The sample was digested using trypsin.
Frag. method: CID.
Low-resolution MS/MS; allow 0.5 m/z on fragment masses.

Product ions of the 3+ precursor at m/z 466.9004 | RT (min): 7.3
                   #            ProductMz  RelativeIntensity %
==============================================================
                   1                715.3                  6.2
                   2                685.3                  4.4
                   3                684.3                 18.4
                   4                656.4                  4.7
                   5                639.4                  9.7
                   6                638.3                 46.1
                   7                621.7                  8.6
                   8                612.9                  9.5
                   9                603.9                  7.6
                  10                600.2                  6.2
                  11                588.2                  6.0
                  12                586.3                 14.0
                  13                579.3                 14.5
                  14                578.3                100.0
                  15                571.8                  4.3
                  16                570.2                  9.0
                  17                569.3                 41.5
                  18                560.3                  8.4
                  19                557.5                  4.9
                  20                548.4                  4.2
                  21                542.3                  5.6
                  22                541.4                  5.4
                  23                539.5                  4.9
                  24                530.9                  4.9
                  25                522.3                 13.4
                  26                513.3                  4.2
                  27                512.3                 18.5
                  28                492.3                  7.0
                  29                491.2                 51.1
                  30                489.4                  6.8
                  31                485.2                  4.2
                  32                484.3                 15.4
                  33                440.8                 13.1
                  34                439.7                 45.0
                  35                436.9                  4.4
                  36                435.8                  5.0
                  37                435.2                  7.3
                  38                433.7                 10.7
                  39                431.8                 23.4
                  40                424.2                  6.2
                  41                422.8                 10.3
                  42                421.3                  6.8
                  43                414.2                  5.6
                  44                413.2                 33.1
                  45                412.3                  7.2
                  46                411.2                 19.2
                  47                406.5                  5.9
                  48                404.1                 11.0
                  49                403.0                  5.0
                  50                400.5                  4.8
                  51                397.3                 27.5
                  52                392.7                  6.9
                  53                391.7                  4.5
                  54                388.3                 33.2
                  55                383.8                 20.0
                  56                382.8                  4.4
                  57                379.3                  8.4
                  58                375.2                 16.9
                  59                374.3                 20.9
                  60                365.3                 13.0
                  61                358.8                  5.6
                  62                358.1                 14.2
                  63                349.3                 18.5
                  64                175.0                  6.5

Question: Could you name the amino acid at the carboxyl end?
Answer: R = arginine.

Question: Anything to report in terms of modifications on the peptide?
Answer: Yes. Modification entry: formylation on S8.

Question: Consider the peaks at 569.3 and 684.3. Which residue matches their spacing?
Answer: Observed difference: 115.0. Matching residue: serine (S) with formylation. Residue mass: 115.0.

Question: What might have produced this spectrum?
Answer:
1) RAGAGVGS[Formyl]HSSTQR - probable

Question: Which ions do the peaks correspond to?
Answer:
  175.0 y1
  404.1 y3
  411.2 b9++
  413.2 b5
  414.2 b5 iso1
  484.3 a6
  491.2 y4
  492.3 y4 iso1
  512.3 b6
  513.3 b6 iso1
  522.3 y10++
  569.3 b7
  570.2 b7 iso1
  578.3 y5
  579.3 y5 iso1
  586.3 y12++
  612.9 b13++ or y13-H2O++
  621.7 y13++
  684.3 b8
  685.3 b8 iso1
  715.3 y6

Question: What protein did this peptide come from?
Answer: Neurexin-2 (Nrxn2, E9Q7X7, Mus musculus), residues 537 to 550; number of other genes with the same peptide: 1.